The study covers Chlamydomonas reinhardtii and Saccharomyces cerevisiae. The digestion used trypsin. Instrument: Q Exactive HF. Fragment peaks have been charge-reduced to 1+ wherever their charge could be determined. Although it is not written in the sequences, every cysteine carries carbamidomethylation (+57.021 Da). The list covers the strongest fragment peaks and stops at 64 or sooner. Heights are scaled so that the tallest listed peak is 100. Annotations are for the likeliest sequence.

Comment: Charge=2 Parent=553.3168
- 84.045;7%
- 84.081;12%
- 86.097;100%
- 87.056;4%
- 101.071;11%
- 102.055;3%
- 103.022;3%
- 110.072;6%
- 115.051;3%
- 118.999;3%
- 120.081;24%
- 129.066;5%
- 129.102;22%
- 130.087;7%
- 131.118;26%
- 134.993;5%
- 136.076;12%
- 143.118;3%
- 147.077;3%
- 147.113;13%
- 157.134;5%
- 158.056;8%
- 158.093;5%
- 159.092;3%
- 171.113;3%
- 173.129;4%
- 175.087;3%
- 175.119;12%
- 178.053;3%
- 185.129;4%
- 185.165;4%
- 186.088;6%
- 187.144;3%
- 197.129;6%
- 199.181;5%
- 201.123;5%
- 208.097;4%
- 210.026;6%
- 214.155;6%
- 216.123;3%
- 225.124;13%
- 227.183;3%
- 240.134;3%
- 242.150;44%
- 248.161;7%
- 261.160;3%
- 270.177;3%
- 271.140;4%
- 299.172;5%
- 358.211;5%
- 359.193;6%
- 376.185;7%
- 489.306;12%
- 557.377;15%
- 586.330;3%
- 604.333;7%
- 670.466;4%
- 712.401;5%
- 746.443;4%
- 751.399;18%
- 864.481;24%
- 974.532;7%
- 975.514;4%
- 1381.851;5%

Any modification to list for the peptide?
No, nothing to report.

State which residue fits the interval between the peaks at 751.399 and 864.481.
The gap amounts to 113.082; the matching residue is leucine or isoleucine (L/I) at residue mass 113.084.

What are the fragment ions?
  147.113 y1
  248.161 y2
  489.306 y4
  604.333 y5
  751.399 y6
  864.481 y7
  242.150 b2
  129.102 y1-H2O
  130.087 y1-NH3
  358.211 y3-H2O
  359.193 y3-NH3
  974.532 y8-H2O
  975.514 y8-NH3
  225.124 b2-NH3
  712.401 b6-H2O
  214.155 a2
  261.160 IF internal
  376.185 IFD internal
  84.045 Q-NH3 immonium
  84.081 K-NH3 immonium
  86.097 L/I immonium
  101.071 Q immonium
  120.081 F immonium

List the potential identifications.
LQIFDIQTK
Estimated probability: 0.99
Alternatives: nothing close

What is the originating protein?
Vesicular-fusion protein SEC18 (SEC18, P18759, Saccharomyces cerevisiae), residues 425 to 433.